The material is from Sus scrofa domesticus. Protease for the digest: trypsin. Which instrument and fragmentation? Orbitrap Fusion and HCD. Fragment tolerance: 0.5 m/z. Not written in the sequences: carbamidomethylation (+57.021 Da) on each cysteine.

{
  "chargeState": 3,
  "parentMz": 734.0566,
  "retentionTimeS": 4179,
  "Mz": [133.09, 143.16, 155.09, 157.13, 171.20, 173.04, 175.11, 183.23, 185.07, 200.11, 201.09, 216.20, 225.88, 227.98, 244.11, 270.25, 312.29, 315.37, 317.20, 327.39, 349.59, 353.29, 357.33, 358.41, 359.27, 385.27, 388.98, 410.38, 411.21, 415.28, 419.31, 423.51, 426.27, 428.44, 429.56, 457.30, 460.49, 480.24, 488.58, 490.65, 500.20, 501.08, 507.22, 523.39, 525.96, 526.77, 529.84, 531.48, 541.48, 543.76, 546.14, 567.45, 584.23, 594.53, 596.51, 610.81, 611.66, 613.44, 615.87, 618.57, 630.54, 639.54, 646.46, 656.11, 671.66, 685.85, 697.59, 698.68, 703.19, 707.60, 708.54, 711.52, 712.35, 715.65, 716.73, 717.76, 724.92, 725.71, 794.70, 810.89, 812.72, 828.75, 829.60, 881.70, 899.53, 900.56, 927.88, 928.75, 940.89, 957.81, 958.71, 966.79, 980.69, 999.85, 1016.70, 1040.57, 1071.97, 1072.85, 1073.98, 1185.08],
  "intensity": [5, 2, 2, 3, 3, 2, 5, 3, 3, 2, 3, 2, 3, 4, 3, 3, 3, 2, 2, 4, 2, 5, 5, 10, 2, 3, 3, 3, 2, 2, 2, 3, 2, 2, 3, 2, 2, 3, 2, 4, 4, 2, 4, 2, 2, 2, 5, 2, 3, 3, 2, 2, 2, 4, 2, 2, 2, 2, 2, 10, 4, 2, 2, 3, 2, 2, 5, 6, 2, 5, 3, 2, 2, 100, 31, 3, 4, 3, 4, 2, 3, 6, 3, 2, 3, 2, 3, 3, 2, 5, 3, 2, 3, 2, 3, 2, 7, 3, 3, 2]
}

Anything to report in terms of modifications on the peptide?
Nope.

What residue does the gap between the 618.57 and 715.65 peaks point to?
Here the gap is 97.08, a match for proline (P) with its residue mass of 97.05.

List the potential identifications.
1) EASTGPSLSSVLNELPSAATLR	confident, 98%

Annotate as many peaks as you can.
* 460.49 = y4+
* 531.48 = y5+
* 618.57 = y6+
* 715.65 = y7+
* 358.41 = y7++
* 828.75 = y8+
* 630.54 = b7+
* 1016.70 = b11+
* 697.59 = y7-H2O+
* 428.44 = b5-H2O+
* 716.73 = y7+ iso1

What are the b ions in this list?
b7 and b11.

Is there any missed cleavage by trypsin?
None.

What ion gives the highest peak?
The signal at m/z 715.65 is annotated y7+: the last 7 residues (PSAATLR), charge 1+.

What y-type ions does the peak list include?
y4, y5, y6, y7 and y8.